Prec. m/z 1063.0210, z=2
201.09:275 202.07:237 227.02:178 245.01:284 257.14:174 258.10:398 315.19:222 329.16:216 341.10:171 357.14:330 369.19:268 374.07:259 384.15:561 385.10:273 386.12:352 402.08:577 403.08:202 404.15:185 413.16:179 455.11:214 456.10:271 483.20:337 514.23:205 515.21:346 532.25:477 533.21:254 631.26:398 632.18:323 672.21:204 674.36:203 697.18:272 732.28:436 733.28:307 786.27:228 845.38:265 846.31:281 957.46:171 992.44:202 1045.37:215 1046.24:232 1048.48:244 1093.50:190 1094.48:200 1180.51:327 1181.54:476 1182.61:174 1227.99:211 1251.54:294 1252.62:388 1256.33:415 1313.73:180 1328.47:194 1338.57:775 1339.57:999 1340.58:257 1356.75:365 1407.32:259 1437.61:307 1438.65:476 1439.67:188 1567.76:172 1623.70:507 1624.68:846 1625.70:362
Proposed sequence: AENSVGEVSASTFLTVQEQK via the M+1 peak
Assignment confidence: very weak
Other possibilities: none
Observed mass: 2124.027 Da (M+1 peak)
Fragment matches: 1338.57 y12; 402.08 b4; 384.15 b4-H2O; 1623.70 y15; 532.25 y4; 732.28 y6; 631.26 y5; 386.12 y3-H2O; 483.20 b5-H2O; 1180.51 y10; 1437.61 y13; 1251.54 y11; 201.09 b2; 845.38 y7; 374.07 a4; 786.27 b8; 315.19 b3; 514.23 y4-H2O; 403.08 b4 13C; 992.44 y8; 1093.50 y9; 404.15 y3; 257.14 y2-H2O

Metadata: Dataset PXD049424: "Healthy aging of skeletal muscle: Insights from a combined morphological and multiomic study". Species: Homo sapiens. Sample conditions: material: skeletal muscle biopsy; clinical group: healthy (no neuromuscular disorder); extract: whole tissue protein lysate, tryptic digest. Digestion was done with trypsin. Fragmentation was carried out by HCD, with Orbitrap Fusion Lumos as the instrument. Expect fragment mass errors of up to 0.5 m/z.